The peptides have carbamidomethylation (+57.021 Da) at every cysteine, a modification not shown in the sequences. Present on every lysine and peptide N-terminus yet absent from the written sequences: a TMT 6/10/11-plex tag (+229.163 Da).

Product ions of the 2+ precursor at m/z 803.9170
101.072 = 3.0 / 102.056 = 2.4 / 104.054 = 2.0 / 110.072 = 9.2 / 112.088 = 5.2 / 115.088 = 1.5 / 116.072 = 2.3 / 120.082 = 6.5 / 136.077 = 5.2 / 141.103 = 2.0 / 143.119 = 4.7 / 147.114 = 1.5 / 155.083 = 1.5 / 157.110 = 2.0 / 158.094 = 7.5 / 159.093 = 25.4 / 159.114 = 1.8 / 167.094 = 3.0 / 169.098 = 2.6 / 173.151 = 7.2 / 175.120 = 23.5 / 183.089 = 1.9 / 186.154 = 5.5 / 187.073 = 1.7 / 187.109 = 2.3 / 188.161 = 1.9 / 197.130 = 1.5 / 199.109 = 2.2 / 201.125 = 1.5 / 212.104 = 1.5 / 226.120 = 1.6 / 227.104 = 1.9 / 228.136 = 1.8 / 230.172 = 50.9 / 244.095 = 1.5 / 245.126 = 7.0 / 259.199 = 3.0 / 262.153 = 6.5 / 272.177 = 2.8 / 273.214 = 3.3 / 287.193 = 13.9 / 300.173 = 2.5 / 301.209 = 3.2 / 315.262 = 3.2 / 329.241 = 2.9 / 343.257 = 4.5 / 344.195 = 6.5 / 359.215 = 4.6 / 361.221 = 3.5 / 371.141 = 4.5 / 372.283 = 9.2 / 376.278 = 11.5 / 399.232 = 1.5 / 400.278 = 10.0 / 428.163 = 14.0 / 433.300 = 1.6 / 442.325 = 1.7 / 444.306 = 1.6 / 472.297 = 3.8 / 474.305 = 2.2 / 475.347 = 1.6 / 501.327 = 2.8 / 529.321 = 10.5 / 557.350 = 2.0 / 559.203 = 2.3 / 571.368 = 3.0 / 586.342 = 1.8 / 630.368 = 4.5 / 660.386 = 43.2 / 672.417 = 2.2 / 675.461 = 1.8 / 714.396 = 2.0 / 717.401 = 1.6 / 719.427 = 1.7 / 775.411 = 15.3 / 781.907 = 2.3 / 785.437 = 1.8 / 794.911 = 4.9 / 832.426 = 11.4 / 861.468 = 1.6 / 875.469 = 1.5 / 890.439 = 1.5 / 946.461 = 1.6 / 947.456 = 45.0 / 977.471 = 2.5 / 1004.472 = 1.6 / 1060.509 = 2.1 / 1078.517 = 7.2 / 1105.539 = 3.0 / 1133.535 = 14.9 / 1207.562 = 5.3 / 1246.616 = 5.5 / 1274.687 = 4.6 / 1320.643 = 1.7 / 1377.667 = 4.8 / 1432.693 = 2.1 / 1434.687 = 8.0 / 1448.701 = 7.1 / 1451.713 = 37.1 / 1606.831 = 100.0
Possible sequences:
#1 GIETSDDWIVSR: 99%
Modifications: only the fixed ones
Chemical formula: C67[13C]4H112N17[15N]O24
Error: -0.4 ppm
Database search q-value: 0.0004
From protein: Beta-ketoacyl-[acyl-carrier-protein] synthase III (fabH, Q0K8L9)
Measured neutral mass: 1605.819 Da
Peak labels: Imm-E 102.06 | Imm-R-NH3 112.09 | y1-H2O 157.11 | y1-NH3 158.09 | Imm-W 159.09 | int VS-CO 159.11 | int VS-H2O 169.10 | y1 175.12 | int VS 187.11 | cleaved tag 230.17 | y2-NH3 245.13 | a1 259.20 | y2 262.15 | int WI-CO 272.18 | b1 287.19 | int WI 300.17 | y3-NH3 344.20 | y3 361.22 | a2 372.28 | b2 400.28 | y4 474.31 | a3 501.33 | b3 529.32 | b4 630.37 | y5 660.39 | b5 717.40 | y6 775.41 | p-H2O++ 794.91 | b6 832.43 | y7 890.44 | b7 947.46 | y8 977.47 | y9-H2O 1060.51 | y9 1078.52 | a8 1105.54 | b8 1133.54 | y10 1207.56 | b9 1246.62 | y11 1320.64 | p 1606.83

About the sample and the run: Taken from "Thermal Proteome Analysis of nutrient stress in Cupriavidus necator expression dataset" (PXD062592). Organism(s): Cupriavidus necator H16. Recorded for this sample: strain: H16; material: cells. The protein sample was treated with trypsin for digestion. MS/MS acquired on Q Exactive. These are deconvoluted peaks, so an ion of higher charge, the precursor included, can appear at its 1+ m/z.